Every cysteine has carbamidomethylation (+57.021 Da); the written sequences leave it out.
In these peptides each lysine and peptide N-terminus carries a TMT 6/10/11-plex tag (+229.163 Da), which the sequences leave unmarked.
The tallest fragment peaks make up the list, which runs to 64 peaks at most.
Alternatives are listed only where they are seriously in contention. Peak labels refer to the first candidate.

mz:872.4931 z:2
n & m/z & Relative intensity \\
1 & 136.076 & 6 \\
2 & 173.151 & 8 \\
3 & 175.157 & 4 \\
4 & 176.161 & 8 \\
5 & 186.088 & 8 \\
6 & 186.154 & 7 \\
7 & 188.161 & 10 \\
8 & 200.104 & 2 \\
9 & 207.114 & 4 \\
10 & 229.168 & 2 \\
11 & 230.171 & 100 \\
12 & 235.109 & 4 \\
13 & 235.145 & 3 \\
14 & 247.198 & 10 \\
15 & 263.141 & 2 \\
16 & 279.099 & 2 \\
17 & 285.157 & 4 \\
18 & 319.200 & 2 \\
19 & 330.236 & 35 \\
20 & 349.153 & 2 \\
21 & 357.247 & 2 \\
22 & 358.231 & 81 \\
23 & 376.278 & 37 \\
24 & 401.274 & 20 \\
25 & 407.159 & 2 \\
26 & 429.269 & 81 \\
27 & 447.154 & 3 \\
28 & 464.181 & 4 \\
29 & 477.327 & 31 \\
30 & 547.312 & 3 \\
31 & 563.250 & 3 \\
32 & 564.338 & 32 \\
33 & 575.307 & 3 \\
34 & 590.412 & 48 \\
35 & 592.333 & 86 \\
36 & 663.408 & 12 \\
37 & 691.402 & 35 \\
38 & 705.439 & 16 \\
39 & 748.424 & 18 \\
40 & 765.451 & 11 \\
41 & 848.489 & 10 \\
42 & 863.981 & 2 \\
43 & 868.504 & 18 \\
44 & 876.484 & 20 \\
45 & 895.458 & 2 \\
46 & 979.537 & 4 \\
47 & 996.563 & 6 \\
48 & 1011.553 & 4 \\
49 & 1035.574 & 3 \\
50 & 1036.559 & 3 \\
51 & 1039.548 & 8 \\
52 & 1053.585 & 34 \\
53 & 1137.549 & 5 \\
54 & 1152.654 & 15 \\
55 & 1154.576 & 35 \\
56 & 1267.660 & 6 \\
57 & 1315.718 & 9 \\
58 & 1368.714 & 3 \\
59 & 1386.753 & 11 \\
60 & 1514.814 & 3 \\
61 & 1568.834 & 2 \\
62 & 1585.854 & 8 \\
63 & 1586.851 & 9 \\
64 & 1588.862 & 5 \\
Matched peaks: 136.076 imm(Y) | 186.088 internal GQ | 207.114 internal AY-CO | 230.171 intact tag | 235.109 internal AY | 235.145 internal YV-CO | 263.141 internal YV | 279.099 internal YD | 285.157 internal VGQ | 330.236 a1 | 349.153 internal GQY | 358.231 b1 | 376.278 y1 | 401.274 a2 | 407.159 internal QYD | 429.269 b2 | 464.181 internal GQYD | 477.327 y2 | 564.338 a3 | 575.307 b3-NH3 | 590.412 y3 | 592.333 b3 | 663.408 a4 | 691.402 b4 | 705.439 y4 | 748.424 b5 | 848.489 a6 | 863.981 precursor-NH3^2+ | 868.504 y5 | 876.484 b6 | 979.537 y6-NH3 | 996.563 y6 | 1011.553 a7 | 1035.574 y7-H2O | 1036.559 y7-NH3 | 1039.548 b7 | 1053.585 y7 | 1137.549 b8-NH3 | 1152.654 y8 | 1154.576 b8 | 1267.660 b9 | 1315.718 y9 | 1368.714 b10 | 1386.753 y10
Proposed peptide: QAYVGQYDLTK (99%)
Modified residues: only the fixed ones; Explained intensity: 89%; Bonds covered: 10 of 10; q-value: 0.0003; Protein match: Pyruvate:ferredoxin oxidoreductase (Dhaf_0054, B8FY18); Location: 490-500; Cleavage: one end was not made by the enzyme

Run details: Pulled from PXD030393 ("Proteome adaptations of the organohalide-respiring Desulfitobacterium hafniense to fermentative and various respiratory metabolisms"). Organism of origin: Desulfitobacterium hafniense DCB-2. Sample conditions: strain: DCB-2; material: cells; extract: OFF-Gel peptide fraction; fraction: 07. Digestion: trypsin. The measurements used Orbitrap Fusion Lumos as the mass spectrometer and HCD for fragmentation.